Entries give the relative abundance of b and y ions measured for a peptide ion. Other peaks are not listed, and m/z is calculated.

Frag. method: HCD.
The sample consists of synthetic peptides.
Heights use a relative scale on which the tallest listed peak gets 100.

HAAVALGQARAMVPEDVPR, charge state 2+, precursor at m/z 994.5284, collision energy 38
175.119 (40%) (y1) / 209.103 (43%) (b2) /
272.172 (28%) (y2) / 280.140 (19%) (b3) /
371.240 (100%) (y3) / 379.209 (18%) (b4) /
450.246 (16%) (b5) / 486.267 (18%) (y4) /
563.330 (9%) (b6) / 638.851 (3%) (b13(2+)) /
712.362 (15%) (y6) / 713.367 (5%) (y13(2+)) /
809.412 (4%) (b16(2+)) / 942.471 (5%) (y8) /
1013.508 (11%) (y9) / 1276.694 (6%) (b13) /
1617.817 (25%) (b16)

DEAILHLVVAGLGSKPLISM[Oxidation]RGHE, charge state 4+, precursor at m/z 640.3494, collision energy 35
148.060 (95%) (y1) / 245.077 (100%) (b2) /
285.119 (15%) (y2) / 316.114 (63%) (b3) /
396.716 (10%) (b7(2+)) / 429.198 (14%) (b4) /
446.250 (8%) (b8(2+)) / 480.926 (7%) (y13(3+)) /
495.785 (5%) (b9(2+)) / 499.933 (14%) (y14(3+)) /
523.612 (10%) (y15(3+)) / 528.269 (48%) (y9(2+)) /
592.316 (14%) (y10(2+)) / 635.832 (14%) (y11(2+)) /
664.343 (70%) (y12(2+)) / 673.039 (30%) (y19(3+)) /
679.341 (25%) (b6) / 710.733 (16%) (y20(3+)) /
720.885 (14%) (y13(2+)) / 732.309 (14%) (y6) /
748.428 (16%) (y21(3+)) / 749.396 (78%) (y14(2+)) /
772.107 (34%) (y22(3+)) / 784.914 (70%) (y15(2+)) /
792.425 (60%) (b7) / 834.448 (40%) (y16(2+)) /
883.983 (23%) (y17(2+)) / 891.493 (58%) (b8) /
940.525 (29%) (y18(2+)) / 990.562 (25%) (b9) /
1055.530 (55%) (y9) / 1118.620 (14%) (b11)

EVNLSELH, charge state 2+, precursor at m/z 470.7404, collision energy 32
156.077 (100%) (y1) / 229.118 (11%) (b2) /
269.161 (44%) (y2) / 343.161 (7%) (b3) /
398.203 (14%) (y3) / 485.235 (70%) (y4) /
598.320 (19%) (y5) / 712.362 (30%) (y6) /
811.431 (1%) (y7)

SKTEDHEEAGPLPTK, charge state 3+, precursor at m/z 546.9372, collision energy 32
147.113 (15%) (y1) / 216.134 (25%) (b2) /
248.160 (8%) (y2) / 278.179 (4%) (y5(2+)) /
317.182 (2%) (b3) / 345.213 (54%) (y3) /
349.659 (8%) (b6(2+)) / 414.180 (10%) (b7(2+)) /
446.225 (1%) (b4) / 458.297 (2%) (y4) /
478.701 (6%) (b8(2+)) / 514.220 (3%) (b9(2+)) /
539.780 (10%) (y10(2+)) / 542.731 (14%) (b10(2+)) /
555.350 (7%) (y5) / 561.251 (3%) (b5) /
591.257 (14%) (b11(2+)) / 597.293 (14%) (y11(2+)) /
612.372 (15%) (y6) / 647.799 (14%) (b12(2+)) /
661.815 (7%) (y12(2+)) / 683.409 (20%) (y7) /
698.310 (6%) (b6) / 712.339 (100%) (y13(2+)) /
776.386 (2%) (y14(2+)) / 812.451 (16%) (y8) /
941.494 (11%) (y9) / 956.396 (2%) (b8) /
1027.433 (2%) (b9) / 1078.553 (2%) (y10) /
1084.454 (7%) (b10) / 1193.580 (2%) (y11) /
1294.591 (2%) (b12)

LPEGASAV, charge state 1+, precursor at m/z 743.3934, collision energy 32
118.086 (2%) (y1) / 189.123 (4%) (y2) /
211.144 (44%) (b2) / 276.155 (4%) (y3) /
340.187 (38%) (b3) / 347.193 (1%) (y4) /
397.208 (32%) (b4) / 404.214 (6%) (y5) /
468.245 (60%) (b5) / 533.257 (4%) (y6) /
555.277 (32%) (b6) / 626.314 (29%) (b7) /
630.309 (100%) (y7)

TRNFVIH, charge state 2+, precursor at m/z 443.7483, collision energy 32
156.077 (100%) (y1) / 258.156 (3%) (b2) /
269.161 (10%) (y2) / 372.199 (4%) (b3) /
519.267 (25%) (b4) / 618.336 (50%) (b5) /
731.420 (32%) (b6)

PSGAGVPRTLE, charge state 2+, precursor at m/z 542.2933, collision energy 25
148.060 (9%) (y1) / 185.092 (52%) (b2) /
242.114 (17%) (b3) / 261.145 (2%) (y2) /
313.151 (42%) (b4) / 370.172 (14%) (b5) /
412.225 (3%) (b9(2+)) / 468.767 (22%) (b10(2+)) /
469.241 (53%) (b6) / 493.767 (2%) (y10(2+)) /
518.293 (2%) (y4) / 615.346 (100%) (y5) /
714.414 (8%) (y6) / 771.436 (41%) (y7) /
842.473 (9%) (y8) / 899.495 (50%) (y9) /
936.526 (2%) (b10) / 986.527 (45%) (y10)

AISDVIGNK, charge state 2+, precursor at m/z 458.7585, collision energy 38
147.113 (24%) (y1) / 185.128 (35%) (b2) /
216.134 (3%) (y4(2+)) / 261.156 (34%) (y2) /
272.160 (3%) (b3) / 318.177 (100%) (y3) /
431.261 (54%) (y4) / 530.330 (25%) (y5) /
645.357 (11%) (y6) / 732.389 (69%) (y7) /
845.473 (1%) (y8)

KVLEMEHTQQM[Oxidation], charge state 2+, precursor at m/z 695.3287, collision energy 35
166.053 (100%) (y1) / 228.171 (52%) (b2) /
294.112 (62%) (y2) / 341.255 (29%) (b3) /
422.170 (14%) (y3) / 434.223 (10%) (b7(2+)) /
470.297 (14%) (b4) / 484.747 (14%) (b8(2+)) /
523.218 (14%) (y4) / 548.776 (33%) (b9(2+)) /
601.338 (10%) (b5) / 612.806 (24%) (b10(2+)) /
660.277 (33%) (y5) / 730.380 (14%) (b6) /
789.320 (10%) (y6) / 867.439 (29%) (b7) /
920.360 (19%) (y7) / 968.487 (19%) (b8) /
1049.403 (14%) (y8) / 1096.546 (24%) (b9) /
1162.487 (38%) (y9) / 1261.555 (10%) (y10)

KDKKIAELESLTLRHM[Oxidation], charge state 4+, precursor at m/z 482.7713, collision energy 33
166.053 (59%) (y1) / 225.120 (8%) (y5(3+)) /
230.110 (5%) (y3(2+)) / 244.129 (32%) (b2) /
250.663 (5%) (b4(2+)) / 286.652 (11%) (y4(2+)) /
303.112 (30%) (y2) / 307.205 (27%) (b5(2+)) /
337.176 (46%) (y5(2+)) / 342.724 (16%) (b6(2+)) /
372.224 (24%) (b3) / 393.718 (11%) (y6(2+)) /
407.245 (27%) (b7(2+)) / 437.234 (49%) (y7(2+)) /
439.227 (5%) (y11(3+)) / 459.213 (43%) (y3) /
463.787 (24%) (b8(2+)) / 476.922 (3%) (y12(3+)) /
500.319 (16%) (b4) / 501.755 (46%) (y8(2+)) /
528.308 (32%) (b9(2+)) / 542.658 (11%) (b14(3+)) /
558.298 (62%) (y9(2+)) / 562.319 (24%) (y14(3+)) /
571.824 (57%) (b10(2+)) / 572.297 (92%) (y4) /
588.344 (14%) (b15(3+)) / 600.661 (41%) (y15(3+)) /
613.403 (5%) (b5) / 622.819 (27%) (y10(2+)) /
628.366 (16%) (b11(2+)) / 658.337 (43%) (y11(2+)) /
673.345 (100%) (y5) / 684.440 (5%) (b6) /
714.879 (11%) (y12(2+)) / 778.927 (11%) (y13(2+)) /
786.429 (16%) (y6) / 813.483 (19%) (b7) /
873.461 (22%) (y7) / 1002.504 (8%) (y8)

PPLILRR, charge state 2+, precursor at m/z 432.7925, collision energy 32
175.119 (29%) (y1) / 195.113 (3%) (b2) /
308.197 (4%) (b3) / 335.740 (4%) (y5(2+)) /
384.266 (100%) (y6(2+)) / 421.281 (4%) (b4) /
444.304 (3%) (y3) / 557.388 (6%) (y4) /
670.472 (7%) (y5) / 690.466 (7%) (b6) /
767.525 (17%) (y6)

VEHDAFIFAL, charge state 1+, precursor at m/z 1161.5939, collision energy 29
366.177 (9%) (b3) / 481.204 (19%) (b4) /
552.241 (47%) (b5) / 699.310 (100%) (b6) /
812.394 (80%) (b7) / 933.483 (8%) (y8) /
959.462 (44%) (b8) / 1030.499 (36%) (b9)

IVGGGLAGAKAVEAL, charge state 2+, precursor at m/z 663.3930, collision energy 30
132.102 (92%) (y1) / 203.139 (100%) (y2) /
213.160 (3%) (b2) / 270.181 (39%) (b3) /
327.203 (31%) (b4) / 332.182 (12%) (y3) /
384.224 (37%) (b5) / 412.753 (4%) (b10(2+)) /
448.272 (9%) (b11(2+)) / 497.308 (25%) (b6) /
500.295 (4%) (y11(2+)) / 557.317 (6%) (y13(2+)) /
562.327 (5%) (b13(2+)) / 568.345 (22%) (b7) /
597.846 (3%) (b14(2+)) / 625.367 (4%) (b8) /
630.382 (27%) (y6) / 696.404 (15%) (b9) /
701.419 (15%) (y7) / 758.441 (86%) (y8) /
824.499 (27%) (b10) / 829.478 (96%) (y9) /
895.536 (41%) (b11) / 942.562 (16%) (y10) /
994.604 (45%) (b12) / 999.583 (31%) (y11) /
1056.605 (92%) (y12) / 1123.647 (44%) (b13) /
1194.684 (13%) (b14)

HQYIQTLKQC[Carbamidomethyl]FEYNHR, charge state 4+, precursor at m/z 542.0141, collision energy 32
156.593 (4%) (y2(2+)) / 175.119 (24%) (y1) /
213.614 (4%) (y3(2+)) / 266.125 (40%) (b2) /
271.640 (4%) (b4(2+)) / 295.146 (20%) (y4(2+)) /
312.178 (22%) (y2) / 335.669 (8%) (b5(2+)) /
359.667 (3%) (y5(2+)) / 386.193 (7%) (b6(2+)) /
426.221 (59%) (y3) / 427.865 (3%) (y9(3+)) /
429.188 (64%) (b3) / 433.201 (4%) (y6(2+)) /
499.242 (3%) (y11(3+)) / 513.217 (5%) (y7(2+)) /
542.272 (100%) (b4) / 570.812 (10%) (b9(2+)) /
577.246 (6%) (y8(2+)) / 589.284 (97%) (y4) /
641.293 (40%) (y9(2+)) / 650.827 (24%) (b10(2+)) /
670.331 (21%) (b5) / 697.835 (15%) (y10(2+)) /
718.327 (47%) (y5) / 724.361 (5%) (b11(2+)) /
748.359 (28%) (y11(2+)) / 771.378 (13%) (b6) /
788.882 (5%) (b12(2+)) / 812.388 (10%) (y12(2+)) /
865.395 (14%) (y6) / 868.930 (5%) (y13(2+)) /
884.462 (18%) (b7) / 1012.557 (4%) (b8) /
1025.426 (17%) (y7) / 1153.484 (14%) (y8) /
1281.579 (3%) (y9)